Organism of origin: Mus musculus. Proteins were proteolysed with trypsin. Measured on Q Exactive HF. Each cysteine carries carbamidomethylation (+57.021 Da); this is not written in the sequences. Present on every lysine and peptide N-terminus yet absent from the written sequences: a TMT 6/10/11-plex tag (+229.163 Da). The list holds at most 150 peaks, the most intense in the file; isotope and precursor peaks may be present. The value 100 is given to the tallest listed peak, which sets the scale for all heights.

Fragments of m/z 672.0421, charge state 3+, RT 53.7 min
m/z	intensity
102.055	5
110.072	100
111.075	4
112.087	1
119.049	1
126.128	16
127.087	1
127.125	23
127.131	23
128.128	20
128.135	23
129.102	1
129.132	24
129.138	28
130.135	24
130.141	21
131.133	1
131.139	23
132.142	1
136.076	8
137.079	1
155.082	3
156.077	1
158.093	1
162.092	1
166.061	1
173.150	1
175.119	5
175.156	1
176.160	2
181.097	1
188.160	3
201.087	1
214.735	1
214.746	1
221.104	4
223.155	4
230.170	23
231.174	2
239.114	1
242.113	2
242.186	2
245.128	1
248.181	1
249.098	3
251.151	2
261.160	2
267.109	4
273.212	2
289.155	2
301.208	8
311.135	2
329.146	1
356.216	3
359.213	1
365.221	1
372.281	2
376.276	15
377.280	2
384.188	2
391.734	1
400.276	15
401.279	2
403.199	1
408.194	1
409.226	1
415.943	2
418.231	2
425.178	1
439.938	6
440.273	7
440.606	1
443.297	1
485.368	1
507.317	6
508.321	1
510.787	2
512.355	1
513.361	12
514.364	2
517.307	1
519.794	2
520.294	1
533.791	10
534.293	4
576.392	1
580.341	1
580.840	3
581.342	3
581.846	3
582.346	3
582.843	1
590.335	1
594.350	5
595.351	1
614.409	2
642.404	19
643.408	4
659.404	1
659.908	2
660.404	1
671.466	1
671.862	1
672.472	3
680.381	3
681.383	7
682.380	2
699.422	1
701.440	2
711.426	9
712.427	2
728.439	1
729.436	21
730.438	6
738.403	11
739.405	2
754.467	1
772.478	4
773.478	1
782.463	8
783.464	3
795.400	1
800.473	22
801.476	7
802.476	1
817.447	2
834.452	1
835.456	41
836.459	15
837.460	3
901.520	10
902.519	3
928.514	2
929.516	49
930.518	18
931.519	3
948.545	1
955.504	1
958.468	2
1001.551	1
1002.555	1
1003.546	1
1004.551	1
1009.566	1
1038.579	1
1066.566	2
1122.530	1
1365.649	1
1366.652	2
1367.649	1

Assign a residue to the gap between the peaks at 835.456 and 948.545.
Difference 113.089, in line with leucine or isoleucine (L/I) (residue mass 113.084).

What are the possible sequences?
AVLESAEHLPGSSMK
Confidence in the match: firm

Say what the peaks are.
m/z 110.072: imm H
m/z 929.516: b7
m/z 835.456: y6
m/z 129.138: reporter ion
m/z 129.132: reporter ion
m/z 130.135: reporter ion
m/z 127.125: reporter ion
m/z 230.170: cleaved tag
m/z 128.135: reporter ion
m/z 127.131: reporter ion
m/z 131.139: reporter ion
m/z 800.473: b6
m/z 130.141: reporter ion
m/z 729.436: b5
m/z 128.128: reporter ion
m/z 642.404: b4
m/z 930.518: b7 isotope
m/z 126.128: reporter ion
m/z 376.276: y1
m/z 836.459: y6 isotope
m/z 400.276: b2
m/z 513.361: b3
m/z 738.403: y5
m/z 533.791: b8^2
m/z 901.520: a7
m/z 711.426: b5-H2O
m/z 782.463: b6-H2O
m/z 301.208: b1
m/z 801.476: b6 isotope
m/z 681.383: y4
m/z 507.317: y2
m/z 730.438: b5 isotope
m/z 594.350: y3
m/z 102.055: imm E
m/z 267.109: internal EH
m/z 111.075: imm H isotope
m/z 534.293: b8^2 isotope
m/z 643.408: b4 isotope
m/z 772.478: a6
m/z 223.155: internal HL-CO
m/z 902.519: a7 isotope
m/z 931.519: b7 2nd isotope
m/z 837.460: y6 2nd isotope
m/z 249.098: internal EH-H2O
m/z 155.082: internal PG
m/z 783.464: b6-H2O isotope
m/z 614.409: a4
m/z 712.427: b5-H2O isotope
m/z 377.280: y1 isotope
m/z 418.231: y6^2
m/z 739.405: y5 isotope
m/z 251.151: internal HL
m/z 817.447: y6-H2O
m/z 372.281: a2
m/z 514.364: b3 isotope
m/z 273.212: a1
m/z 1066.566: b8
m/z 401.279: b2 isotope
m/z 701.440: a5
m/z 231.174: cleaved tag isotope
m/z 242.113: internal PGS
m/z 948.545: y7
m/z 201.087: internal AE
m/z 1038.579: a8
m/z 508.321: y2 isotope
m/z 131.133: reporter ion
m/z 802.476: b6 2nd isotope
m/z 485.368: a3
m/z 773.478: a6 isotope
m/z 329.146: internal PGSS
m/z 425.178: internal SAEH
m/z 239.114: internal EH-CO
m/z 132.142: reporter ion isotope
m/z 127.087: internal PG-CO
m/z 409.226: y6-H2O^2
m/z 590.335: b9^2
m/z 595.351: y3 isotope